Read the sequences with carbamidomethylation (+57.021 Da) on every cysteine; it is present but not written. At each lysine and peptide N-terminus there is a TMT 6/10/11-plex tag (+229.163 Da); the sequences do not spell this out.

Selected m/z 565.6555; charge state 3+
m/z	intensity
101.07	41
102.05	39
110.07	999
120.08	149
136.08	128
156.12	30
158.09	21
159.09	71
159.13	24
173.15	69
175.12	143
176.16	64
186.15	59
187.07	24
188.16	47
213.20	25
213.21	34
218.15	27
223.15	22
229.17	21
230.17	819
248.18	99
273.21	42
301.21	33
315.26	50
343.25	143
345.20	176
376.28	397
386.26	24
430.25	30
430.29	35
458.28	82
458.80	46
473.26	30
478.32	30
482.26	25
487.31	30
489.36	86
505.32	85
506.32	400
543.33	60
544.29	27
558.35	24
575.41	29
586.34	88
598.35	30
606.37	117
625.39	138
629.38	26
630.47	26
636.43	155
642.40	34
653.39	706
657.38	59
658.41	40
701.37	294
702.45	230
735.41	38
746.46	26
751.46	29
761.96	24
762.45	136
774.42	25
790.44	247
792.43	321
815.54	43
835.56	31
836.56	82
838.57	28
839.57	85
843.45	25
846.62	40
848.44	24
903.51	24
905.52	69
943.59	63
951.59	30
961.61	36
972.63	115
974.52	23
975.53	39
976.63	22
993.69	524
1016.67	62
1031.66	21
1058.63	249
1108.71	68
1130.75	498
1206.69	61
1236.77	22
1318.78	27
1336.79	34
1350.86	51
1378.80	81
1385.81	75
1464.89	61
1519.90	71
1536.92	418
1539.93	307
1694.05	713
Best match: LYFHIGETEK [99%]
PTMs: only the fixed ones
Molecular formula: C74[13C]8H125N15[15N]2O21
Bond coverage: 9 of 9
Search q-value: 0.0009
Measured neutral mass: 1693.945 Da
Specificity: one end was not made by the enzyme
Peaks accounted for: 102.05 immonium E, 110.07 immonium H, 120.08 immonium F, 136.08 immonium Y, 230.17 intact tag, 315.26 a1, 343.25 b1, 376.28 y1, 478.32 a2, 487.31 y2-H2O, 505.32 y2, 506.32 b2, 606.37 y3, 625.39 a3, 653.39 b3, 735.41 y4, 762.45 a4, 774.42 y5-H2O, 790.44 b4, 792.43 y5, 905.52 y6

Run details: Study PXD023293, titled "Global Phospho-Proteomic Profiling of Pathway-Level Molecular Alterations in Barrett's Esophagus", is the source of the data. The material is from Homo sapiens. Experimental condition: material: esophageal biopsy; multiplexed: Barrett's esophagus, paired adjacent normal and non-Barrett's control biopsies. Proteins were digested with trypsin. Instrument | Q Exactive HF-X. Charge deconvolution was applied to those fragments whose charge was readable.